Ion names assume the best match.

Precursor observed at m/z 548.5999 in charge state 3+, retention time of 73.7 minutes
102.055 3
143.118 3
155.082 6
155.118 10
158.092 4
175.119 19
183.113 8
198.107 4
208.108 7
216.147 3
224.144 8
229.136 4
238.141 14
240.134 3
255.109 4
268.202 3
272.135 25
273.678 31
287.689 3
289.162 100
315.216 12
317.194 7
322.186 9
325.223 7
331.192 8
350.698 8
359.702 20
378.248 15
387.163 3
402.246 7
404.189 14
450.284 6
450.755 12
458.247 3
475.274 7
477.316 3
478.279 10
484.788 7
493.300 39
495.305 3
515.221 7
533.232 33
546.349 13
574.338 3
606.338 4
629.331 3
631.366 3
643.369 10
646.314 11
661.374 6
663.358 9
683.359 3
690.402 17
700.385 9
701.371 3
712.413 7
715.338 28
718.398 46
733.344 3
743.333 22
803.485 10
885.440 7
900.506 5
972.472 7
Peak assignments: 289.16 -> y2; 718.40 -> b6; 533.23 -> y4; 715.34 -> y6-H3PO4; 272.14 -> y2-NH3; 359.70 -> b6++; 175.12 -> y1; 690.40 -> a6; 404.19 -> y3; 238.14 -> b3++; 546.35 -> a4; 450.76 -> b8-H3PO4++; 646.31 -> y5; 643.37 -> b5-H2O; 322.19 -> b5-H2O++; 700.39 -> b6-H2O; 350.70 -> b6-H2O++; 331.19 -> b5++; 515.22 -> y4-H2O; 475.27 -> b3; 972.47 -> y9-H3PO4; 885.44 -> y8-H3PO4; 661.37 -> b5; 900.51 -> b8-H3PO4; 158.09 -> y1-NH3; 229.14 -> b3-H2O++; 574.34 -> b4; 458.25 -> b3-NH3; 102.06 -> E immonium; 701.37 -> b6-NH3; 387.16 -> y3-NH3; 629.33 -> b11-H3PO4++
Ranked matches:
#1 (itraq4)-RSSVSGIS(ph)LEDNR: firm
Modifications: an iTRAQ 4-plex tag on the N-terminus and phosphorylation on S8 | Molecular formula: C60[13C]3H111N21[15N]O27P | Backbone bonds with an ion: 9 of 12 | From protein: PDZ and LIM domain protein 4 (Pdlim4, P70271) | Taxon: Mus musculus | Neutral mass: 1642.778 Da | Order not fixed by the main ion series: R1-S3, I7-S8

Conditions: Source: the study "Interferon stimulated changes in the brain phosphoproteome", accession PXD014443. The specimen is from Mus musculus. Digest: trypsin. Instrument of acquisition: Q Exactive.